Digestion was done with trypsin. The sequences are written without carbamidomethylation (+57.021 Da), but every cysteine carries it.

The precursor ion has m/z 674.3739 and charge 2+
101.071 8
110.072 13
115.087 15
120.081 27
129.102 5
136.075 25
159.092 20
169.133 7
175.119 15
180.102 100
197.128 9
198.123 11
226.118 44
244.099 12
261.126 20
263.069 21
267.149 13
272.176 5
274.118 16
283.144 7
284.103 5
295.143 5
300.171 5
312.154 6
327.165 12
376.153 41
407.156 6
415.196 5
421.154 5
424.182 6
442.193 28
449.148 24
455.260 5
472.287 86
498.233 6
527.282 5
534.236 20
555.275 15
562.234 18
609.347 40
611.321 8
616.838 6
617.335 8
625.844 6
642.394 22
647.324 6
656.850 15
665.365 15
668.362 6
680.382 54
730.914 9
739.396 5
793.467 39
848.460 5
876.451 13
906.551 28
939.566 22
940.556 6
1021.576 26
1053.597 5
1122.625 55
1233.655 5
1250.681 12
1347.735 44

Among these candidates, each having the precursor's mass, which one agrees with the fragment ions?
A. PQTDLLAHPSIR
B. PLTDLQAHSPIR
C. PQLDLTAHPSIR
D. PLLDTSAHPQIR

Choose A, PQTDLLAHPSIR. Count the b and y ions that match: 17 for A, 9 for B, 11 for C and 3 for D.

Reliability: confident, 99%
Labelled peaks:
175.119,y1
472.287,y4
609.347,y5
680.382,y6
793.467,y7
906.551,y8
1021.576,y9
1122.625,y10
1250.681,y11
625.844,y11(2+)
226.118,b2
327.165,b3
442.193,b4
555.275,b5
668.362,b6
739.396,b7
876.451,b8
455.260,y4-17
1233.655,y11-17
616.838,y11-18(2+)
617.335,y11-17(2+)
424.182,b4-18
198.123,a2
527.282,a5
848.460,a8
665.365,precursor-18(2+)
1347.735,precursor
101.071,imm. Q
110.072,imm. H